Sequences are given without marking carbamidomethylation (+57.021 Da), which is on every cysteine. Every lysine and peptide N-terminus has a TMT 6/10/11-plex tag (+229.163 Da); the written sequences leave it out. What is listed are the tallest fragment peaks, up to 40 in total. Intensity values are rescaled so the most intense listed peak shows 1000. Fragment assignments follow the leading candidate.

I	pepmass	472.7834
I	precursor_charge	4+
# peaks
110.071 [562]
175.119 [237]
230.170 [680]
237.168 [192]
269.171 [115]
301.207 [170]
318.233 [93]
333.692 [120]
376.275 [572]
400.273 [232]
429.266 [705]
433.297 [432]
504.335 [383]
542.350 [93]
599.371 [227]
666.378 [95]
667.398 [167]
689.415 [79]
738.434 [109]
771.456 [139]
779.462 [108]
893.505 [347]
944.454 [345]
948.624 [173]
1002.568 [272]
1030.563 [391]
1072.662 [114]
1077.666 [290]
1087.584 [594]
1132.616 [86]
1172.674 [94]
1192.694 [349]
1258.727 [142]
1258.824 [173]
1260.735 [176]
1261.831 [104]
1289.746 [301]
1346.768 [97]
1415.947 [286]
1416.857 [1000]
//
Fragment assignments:
230.17  tag ion
301.21  b1
376.28  y1
429.27  b2
504.34  y2
542.35  b3
599.37  b4
948.62  y4
1077.67  y5
1192.69  y6
1289.75  y7
1346.77  y8
Proposed sequence: AQLGPDESKQK
Certainty: secure, 99%
Next best: n/a
Mods: only the fixed ones; Calculated monoisotopic mass: 1887.1034 Da; Mass error: +0.6 ppm; Measured neutral mass: 1887.104 Da

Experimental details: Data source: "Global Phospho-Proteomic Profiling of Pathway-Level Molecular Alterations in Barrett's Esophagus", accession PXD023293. The material is from Homo sapiens. Experimental condition: material: esophageal biopsy; multiplexed: Barrett's esophagus, paired adjacent normal and non-Barrett's control biopsies. The proteins had been digested by trypsin. The peptides were measured on Q Exactive HF-X. The software merged each recognised isotope cluster into one peak at charge 1.